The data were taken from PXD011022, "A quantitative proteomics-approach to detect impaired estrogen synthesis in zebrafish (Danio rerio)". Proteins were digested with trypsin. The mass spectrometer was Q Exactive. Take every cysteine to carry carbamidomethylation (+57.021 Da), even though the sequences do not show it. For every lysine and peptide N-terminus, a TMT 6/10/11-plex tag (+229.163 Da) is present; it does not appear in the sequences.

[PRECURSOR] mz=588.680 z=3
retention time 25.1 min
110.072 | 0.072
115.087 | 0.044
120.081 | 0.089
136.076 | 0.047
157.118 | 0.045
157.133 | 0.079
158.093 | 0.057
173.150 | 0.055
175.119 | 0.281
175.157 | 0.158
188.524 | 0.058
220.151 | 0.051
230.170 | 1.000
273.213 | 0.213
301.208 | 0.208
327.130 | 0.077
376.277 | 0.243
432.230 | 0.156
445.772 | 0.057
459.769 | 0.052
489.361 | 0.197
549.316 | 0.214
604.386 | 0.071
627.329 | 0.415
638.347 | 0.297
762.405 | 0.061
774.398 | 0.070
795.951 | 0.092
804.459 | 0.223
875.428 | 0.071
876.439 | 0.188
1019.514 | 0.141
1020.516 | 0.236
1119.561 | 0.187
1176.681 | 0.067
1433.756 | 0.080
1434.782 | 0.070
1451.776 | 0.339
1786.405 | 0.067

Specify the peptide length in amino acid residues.
A total of 9 residues.

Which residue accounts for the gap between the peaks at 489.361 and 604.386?
Observed difference: 115.025. Matching residue: aspartate (D). Residue mass: 115.027.

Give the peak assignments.
230.17 → cleaved tag
638.35 → b7++
376.28 → y1
489.36 → y2
432.23 → b2
604.39 → y3
459.77 → b4++

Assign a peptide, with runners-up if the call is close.
SDKEIEDLK
Match probability: 0.99